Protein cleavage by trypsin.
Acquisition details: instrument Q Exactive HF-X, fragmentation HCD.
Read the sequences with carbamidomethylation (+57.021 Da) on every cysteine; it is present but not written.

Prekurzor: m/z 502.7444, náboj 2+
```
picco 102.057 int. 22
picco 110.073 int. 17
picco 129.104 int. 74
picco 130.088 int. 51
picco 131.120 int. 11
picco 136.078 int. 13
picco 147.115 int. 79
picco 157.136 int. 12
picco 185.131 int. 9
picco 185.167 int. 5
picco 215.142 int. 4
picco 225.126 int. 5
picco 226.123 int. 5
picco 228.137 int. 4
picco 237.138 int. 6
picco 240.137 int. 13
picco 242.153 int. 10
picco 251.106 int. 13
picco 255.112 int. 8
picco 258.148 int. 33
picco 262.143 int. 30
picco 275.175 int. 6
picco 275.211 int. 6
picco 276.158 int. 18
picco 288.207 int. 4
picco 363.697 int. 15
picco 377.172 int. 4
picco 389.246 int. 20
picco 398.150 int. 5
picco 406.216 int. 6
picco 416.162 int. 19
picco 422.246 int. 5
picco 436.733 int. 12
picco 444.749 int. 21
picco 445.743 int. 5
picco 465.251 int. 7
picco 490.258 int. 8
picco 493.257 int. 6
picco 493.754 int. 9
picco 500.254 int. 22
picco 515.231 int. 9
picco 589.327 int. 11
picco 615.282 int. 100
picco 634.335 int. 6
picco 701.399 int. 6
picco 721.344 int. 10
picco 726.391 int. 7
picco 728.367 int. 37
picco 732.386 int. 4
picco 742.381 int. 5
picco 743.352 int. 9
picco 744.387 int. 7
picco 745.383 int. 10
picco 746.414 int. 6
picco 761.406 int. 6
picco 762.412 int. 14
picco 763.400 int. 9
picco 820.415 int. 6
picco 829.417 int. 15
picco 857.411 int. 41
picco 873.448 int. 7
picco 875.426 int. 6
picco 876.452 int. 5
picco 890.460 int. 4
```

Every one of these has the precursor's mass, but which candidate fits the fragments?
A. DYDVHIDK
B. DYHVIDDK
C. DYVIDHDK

Candidate B.

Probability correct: 99%
Interpreted peaks: 147.115 y1, 262.143 y2, 377.172 y3, 490.258 y4, 589.327 y5, 726.391 y6, 363.697 y6^2, 416.162 b3, 515.231 b4, 743.352 b6, 129.104 y1-H2O, 130.088 y1-NH3, 398.150 b3-H2O, 251.106 a2, 465.251 int HVID, 110.073 imm H, 136.078 imm Y